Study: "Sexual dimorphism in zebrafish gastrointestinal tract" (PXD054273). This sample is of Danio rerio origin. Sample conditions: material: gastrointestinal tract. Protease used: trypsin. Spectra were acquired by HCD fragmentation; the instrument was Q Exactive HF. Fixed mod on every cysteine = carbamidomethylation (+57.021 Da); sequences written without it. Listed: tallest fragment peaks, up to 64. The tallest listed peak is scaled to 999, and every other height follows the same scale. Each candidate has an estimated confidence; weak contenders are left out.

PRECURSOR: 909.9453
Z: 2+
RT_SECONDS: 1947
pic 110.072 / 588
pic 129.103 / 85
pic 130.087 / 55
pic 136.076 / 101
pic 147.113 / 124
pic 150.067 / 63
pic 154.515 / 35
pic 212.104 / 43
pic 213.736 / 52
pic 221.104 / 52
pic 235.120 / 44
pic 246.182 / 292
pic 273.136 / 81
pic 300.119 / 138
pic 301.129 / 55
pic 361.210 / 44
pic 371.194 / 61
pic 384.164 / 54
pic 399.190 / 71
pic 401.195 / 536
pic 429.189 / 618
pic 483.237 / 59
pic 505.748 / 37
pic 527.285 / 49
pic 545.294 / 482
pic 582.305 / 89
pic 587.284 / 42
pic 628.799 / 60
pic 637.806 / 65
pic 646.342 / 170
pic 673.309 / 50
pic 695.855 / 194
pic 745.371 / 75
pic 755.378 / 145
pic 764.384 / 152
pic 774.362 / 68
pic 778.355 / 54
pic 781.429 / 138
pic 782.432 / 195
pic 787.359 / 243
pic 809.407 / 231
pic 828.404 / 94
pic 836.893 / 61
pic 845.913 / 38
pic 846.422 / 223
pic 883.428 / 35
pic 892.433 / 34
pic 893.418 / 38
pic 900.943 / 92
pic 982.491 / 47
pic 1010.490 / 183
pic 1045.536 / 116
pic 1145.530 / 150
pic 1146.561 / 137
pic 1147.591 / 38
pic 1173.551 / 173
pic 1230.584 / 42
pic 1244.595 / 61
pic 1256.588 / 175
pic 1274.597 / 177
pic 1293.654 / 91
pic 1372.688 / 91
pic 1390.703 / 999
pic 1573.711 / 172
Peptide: GAYHPFTHVYTPSDVK
Assignment confidence: 99%
Error: +1.3 ppm
Bond coverage: 12 of 15
Organism: Danio rerio
Assignments:
147.113 y1
246.182 y2
361.210 y3
545.294 y5
646.342 y6
809.407 y7
1045.536 y9
1293.654 y11
1390.703 y12
695.855 y12++
764.384 y13++
845.913 y14++
429.189 b4
673.309 b6
774.362 b7
1010.490 b9
505.748 b9++
1173.551 b10
587.284 b10++
1274.597 b11
637.806 b11++
1573.711 b14
787.359 b14++
836.893 b15++
129.103 y1-H2O
130.087 y1-NH3
527.285 y5-H2O
1372.688 y12-H2O
755.378 y13-H2O++
1256.588 b11-H2O
628.799 b11-H2O++
778.355 b14-H2O++
401.195 a4
982.491 a9
900.943 precursor-H2O++
235.120 int. HP
273.136 int. YH-CO
300.119 int. PSD
301.129 int. YH
399.190 int. PSDV
483.237 int. HPFT
582.305 int. PFTHV
745.371 int. PFTHVY
110.072 immonium H
136.076 immonium Y